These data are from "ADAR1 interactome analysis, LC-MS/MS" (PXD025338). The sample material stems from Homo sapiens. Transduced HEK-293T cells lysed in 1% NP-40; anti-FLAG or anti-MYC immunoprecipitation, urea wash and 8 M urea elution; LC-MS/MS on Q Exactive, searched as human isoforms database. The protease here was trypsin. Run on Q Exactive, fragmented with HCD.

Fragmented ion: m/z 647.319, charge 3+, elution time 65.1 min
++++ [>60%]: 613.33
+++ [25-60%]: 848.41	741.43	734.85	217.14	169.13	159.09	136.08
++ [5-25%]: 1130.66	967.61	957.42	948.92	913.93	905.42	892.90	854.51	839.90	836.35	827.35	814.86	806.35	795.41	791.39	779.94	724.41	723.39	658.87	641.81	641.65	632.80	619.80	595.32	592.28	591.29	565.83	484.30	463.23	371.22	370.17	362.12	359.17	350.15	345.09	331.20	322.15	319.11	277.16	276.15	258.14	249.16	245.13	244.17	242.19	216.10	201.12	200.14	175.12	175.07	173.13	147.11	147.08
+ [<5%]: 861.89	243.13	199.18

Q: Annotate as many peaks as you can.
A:
y1 147.11
y2 276.15
y9²⁺ 591.29
y10²⁺ 641.81
y11²⁺ 734.85
y12²⁺ 791.39
y13²⁺ 848.41
y14²⁺ 913.93
b2 245.13
b3 359.17
y2-H2O 258.14
y10-H2O²⁺ 632.80
y13-NH3²⁺ 839.90
y14-NH3²⁺ 905.42
a2 217.14
precursor-NH3³⁺ 641.65
imm W 159.09

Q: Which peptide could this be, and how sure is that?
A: LMNLWTERFC[+57.0215]ALEEK, secure

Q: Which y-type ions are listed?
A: y1, y2, y9, y10, y11, y12, y13 and y14.

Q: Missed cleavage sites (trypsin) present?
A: 1 skipped, after R8.

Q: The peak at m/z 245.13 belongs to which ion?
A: The signal at m/z 245.13 is annotated b2: the first 2 residues (LM), charge 1+.